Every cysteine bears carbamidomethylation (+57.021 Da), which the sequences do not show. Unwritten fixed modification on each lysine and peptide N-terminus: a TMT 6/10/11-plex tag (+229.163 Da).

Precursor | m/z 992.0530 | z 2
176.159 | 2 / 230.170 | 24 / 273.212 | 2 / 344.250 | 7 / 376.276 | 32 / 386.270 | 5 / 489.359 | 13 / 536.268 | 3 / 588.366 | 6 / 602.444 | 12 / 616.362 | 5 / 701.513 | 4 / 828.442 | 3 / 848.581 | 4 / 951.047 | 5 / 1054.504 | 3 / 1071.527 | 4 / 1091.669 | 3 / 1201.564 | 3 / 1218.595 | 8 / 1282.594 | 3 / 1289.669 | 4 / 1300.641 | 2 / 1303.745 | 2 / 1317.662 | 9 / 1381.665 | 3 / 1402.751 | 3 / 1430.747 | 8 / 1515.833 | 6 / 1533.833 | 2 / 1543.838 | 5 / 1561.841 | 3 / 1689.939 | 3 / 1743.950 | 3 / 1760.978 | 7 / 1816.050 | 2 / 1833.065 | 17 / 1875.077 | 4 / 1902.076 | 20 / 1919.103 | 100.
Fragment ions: intact tag = 230.170, y1 = 376.276, b1 = 386.270, y2 = 489.359, a3 = 588.366, y3 = 602.444, b3 = 616.362, y4 = 701.513, b5-CH4SO = 828.442, y5 = 848.581, b7-CH4SO = 1071.527, y7 = 1091.669, b8-CH4SO = 1218.595, b8 = 1282.594, y9-CH4SO = 1303.745, b9-CH4SO = 1317.662, b9 = 1381.665, b10-CH4SO = 1430.747, y11-CH4SO = 1533.833, b11-CH4SO = 1543.838
Leading candidate: RTEM[Oxidation]ENEFVLIK
P(correct): 0.99
Modifications: oxidation on M4 | Calculated mass: 1982.0912 Da | Matched intensity: 44% | Precursor neutral mass: 1982.091 Da

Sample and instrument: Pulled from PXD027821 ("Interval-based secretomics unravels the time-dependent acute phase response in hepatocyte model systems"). Sample: Homo sapiens. The sample: material: secretome (cell culture supernatant). Proteolysis: trypsin. Data were collected on Q Exactive.